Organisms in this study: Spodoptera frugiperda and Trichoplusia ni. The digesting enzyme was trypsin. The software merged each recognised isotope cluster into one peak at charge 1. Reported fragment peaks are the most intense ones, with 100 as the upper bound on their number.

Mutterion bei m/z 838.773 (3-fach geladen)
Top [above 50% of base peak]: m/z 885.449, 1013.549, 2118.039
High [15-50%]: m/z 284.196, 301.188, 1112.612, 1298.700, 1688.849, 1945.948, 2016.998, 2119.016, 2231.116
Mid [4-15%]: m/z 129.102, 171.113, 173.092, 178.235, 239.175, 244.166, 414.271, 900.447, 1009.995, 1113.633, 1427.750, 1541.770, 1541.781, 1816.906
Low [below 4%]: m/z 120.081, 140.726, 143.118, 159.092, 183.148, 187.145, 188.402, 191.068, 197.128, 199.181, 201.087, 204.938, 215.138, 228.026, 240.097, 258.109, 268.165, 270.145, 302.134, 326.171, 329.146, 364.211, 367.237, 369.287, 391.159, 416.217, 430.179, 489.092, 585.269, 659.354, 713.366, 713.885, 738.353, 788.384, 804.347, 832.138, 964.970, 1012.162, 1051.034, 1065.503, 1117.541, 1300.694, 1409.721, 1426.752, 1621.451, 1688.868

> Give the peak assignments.
m/z 244.166: y2
m/z 301.188: y3
m/z 414.271: y4
m/z 659.354: y6
m/z 885.449: y8
m/z 1013.549: y9
m/z 1112.612: y10
m/z 1298.700: y11
m/z 1426.752: y12
m/z 713.885: y12^2
m/z 1541.781: y13
m/z 1688.849: y14
m/z 1816.906: y15
m/z 1945.948: y16
m/z 2016.998: y17
m/z 2118.039: y18
m/z 2231.116: y19
m/z 171.113: b2
m/z 284.196: b3
m/z 1051.034: b18^2
m/z 129.102: y1-H2O
m/z 1409.721: y12-NH3
m/z 900.447: y15-NH3^2
m/z 964.970: y16-NH3^2
m/z 143.118: a2
m/z 173.092: int(TA)
m/z 187.145: int(LT-CO)
m/z 197.128: int(LT-H2O)
m/z 201.087: int(AE)
m/z 215.138: int(LT)
m/z 240.097: int(EQ-H2O)
m/z 258.109: int(EQ)
m/z 268.165: int(LGP)
m/z 302.134: int(TAE)
m/z 329.146: int(AEQ)
m/z 391.159: int(QFD)
m/z 585.269: int(PENML)
m/z 120.081: imm. F
m/z 159.092: imm. W

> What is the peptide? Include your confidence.
LGILTAEQFDQWVKPENMLGPK (prob. 99%)

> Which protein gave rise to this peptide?
fumarate hydratase (LOC118267378, A0A9R0EIQ5, Spodoptera frugiperda), residues 478 to 499 (shared; other genes: 2).

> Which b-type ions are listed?
b2, b3 and b18.